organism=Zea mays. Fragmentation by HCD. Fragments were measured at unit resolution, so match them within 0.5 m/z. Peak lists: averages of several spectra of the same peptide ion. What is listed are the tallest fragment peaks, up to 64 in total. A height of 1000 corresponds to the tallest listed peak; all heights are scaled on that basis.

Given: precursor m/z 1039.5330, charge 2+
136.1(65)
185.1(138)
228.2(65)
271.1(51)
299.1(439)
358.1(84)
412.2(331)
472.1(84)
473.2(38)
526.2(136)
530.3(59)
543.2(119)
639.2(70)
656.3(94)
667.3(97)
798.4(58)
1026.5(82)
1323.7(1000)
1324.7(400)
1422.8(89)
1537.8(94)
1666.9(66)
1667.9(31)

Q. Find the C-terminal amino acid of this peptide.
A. R = arginine.

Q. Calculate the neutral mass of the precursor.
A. Neutral mass: 2077.051 Da; formula: (m/z − 1.00728) × 2.

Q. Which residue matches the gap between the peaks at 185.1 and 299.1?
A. With a residue mass of 114.0, asparagine (N) matches the gap of 114.0.

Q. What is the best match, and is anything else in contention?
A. (ac)-AANLEDVPSLDLMHELLR
Probability: 0.99

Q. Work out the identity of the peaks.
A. 185.1 b2, 271.1 a3, 299.1 b3, 412.2 b4, 530.3 y4, 639.2 b6-NH3, 656.3 b6, 667.3 y5, 798.4 y6, 1026.5 y8, 1323.7 y11, 1324.7 y11 isotope, 1422.8 y12, 1537.8 y13, 1666.9 y14, 1667.9 y14 isotope

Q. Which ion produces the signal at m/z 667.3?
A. m/z 667.3 is identified as y5, representing the last 5 residues (HELLR), charge 1+.